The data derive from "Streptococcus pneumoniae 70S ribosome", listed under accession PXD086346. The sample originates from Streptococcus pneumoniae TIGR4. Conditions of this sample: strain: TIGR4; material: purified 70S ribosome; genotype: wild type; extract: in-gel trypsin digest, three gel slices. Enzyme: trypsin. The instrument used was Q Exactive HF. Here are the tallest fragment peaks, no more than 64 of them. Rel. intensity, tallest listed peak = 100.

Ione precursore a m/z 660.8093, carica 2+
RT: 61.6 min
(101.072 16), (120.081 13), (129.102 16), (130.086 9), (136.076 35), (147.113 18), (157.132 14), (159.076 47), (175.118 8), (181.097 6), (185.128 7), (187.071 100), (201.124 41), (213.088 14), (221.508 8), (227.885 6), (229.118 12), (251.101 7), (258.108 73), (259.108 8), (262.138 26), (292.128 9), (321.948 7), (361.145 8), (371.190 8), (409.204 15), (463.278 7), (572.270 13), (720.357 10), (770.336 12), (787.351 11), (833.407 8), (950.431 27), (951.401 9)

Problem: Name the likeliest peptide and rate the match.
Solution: DAALYQSYFDK - 99%

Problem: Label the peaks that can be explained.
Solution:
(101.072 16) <imm(Q)>, (120.081 13) <imm(F)>, (129.102 16) <y1-H2O>, (130.086 9) <y1-NH3>, (136.076 35) <imm(Y)>, (147.113 18) <y1>, (157.132 14) <internal AL-CO>, (159.076 47) <a2>, (175.118 8) <unassigned>, (181.097 6) <unassigned>, (185.128 7) <internal AL>, (187.071 100) <b2>, (201.124 41) <unassigned>, (213.088 14) <unassigned>, (221.508 8) <unassigned>, (227.885 6) <unassigned>, (229.118 12) <unassigned>, (251.101 7) <internal SY>, (258.108 73) <b3>, (259.108 8) <unassigned>, (262.138 26) <y2>, (292.128 9) <internal YQ>, (321.948 7) <unassigned>, (361.145 8) <unassigned>, (371.190 8) <b4>, (409.204 15) <y3>, (463.278 7) <unassigned>, (572.270 13) <y4>, (720.357 10) <unassigned>, (770.336 12) <y6-NH3>, (787.351 11) <y6>, (833.407 8) <unassigned>, (950.431 27) <y7>, (951.401 9) <unassigned>

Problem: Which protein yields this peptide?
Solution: Peptidoglycan-N-acetylglucosamine deacetylase (pgdA, Q8DP63), residues 254 to 264.